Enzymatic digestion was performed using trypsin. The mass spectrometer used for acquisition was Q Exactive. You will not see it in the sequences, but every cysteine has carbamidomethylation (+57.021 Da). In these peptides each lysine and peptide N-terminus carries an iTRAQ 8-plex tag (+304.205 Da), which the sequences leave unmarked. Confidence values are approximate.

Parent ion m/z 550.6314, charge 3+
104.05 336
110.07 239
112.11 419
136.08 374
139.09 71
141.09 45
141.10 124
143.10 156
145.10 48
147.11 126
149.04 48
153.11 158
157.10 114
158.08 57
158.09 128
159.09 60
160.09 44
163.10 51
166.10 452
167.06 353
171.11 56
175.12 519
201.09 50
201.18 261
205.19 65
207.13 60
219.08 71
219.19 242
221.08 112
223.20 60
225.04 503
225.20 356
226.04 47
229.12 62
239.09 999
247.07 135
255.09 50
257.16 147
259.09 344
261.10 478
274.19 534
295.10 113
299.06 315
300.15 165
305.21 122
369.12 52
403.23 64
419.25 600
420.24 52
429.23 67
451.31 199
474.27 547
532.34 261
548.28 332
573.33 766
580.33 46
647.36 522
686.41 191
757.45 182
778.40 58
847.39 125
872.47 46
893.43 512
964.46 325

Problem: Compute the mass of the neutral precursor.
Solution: 1648.872 Da, calculated as (m/z − 1.00728) × 3.

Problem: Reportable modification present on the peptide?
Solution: No.

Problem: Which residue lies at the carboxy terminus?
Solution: Arginine, R.

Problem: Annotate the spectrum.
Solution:
* 104.05 = imm(M)
* 158.09 = y1-NH3+
* 171.11 = int VA
* 175.12 = y1+
* 201.09 = int AE
* 219.08 = int DM-CO
* 229.12 = int LD
* 247.07 = int DM
* 257.16 = y2-NH3+
* 274.19 = y2+
* 300.15 = int DAI
* 305.21 = intact tag
* 403.23 = y3+
* 419.25 = b1+
* 474.27 = y4+
* 532.34 = b2+
* 573.33 = y5+
* 647.36 = b3+
* 686.41 = y6+
* 757.45 = y7+
* 778.40 = b4+
* 872.47 = y8+
* 893.43 = b5+
* 964.46 = b6+

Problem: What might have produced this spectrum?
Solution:
* NLDMDAIVAEVR, 99%

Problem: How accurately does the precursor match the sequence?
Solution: Calculated m/z: 550.6326; error: -2.3 ppm.

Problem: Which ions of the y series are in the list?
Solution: y1, y2, y3, y4, y5, y6, y7 and y8.

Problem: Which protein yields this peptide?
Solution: Keratin-like protein (C1KH73), residues 220 to 231.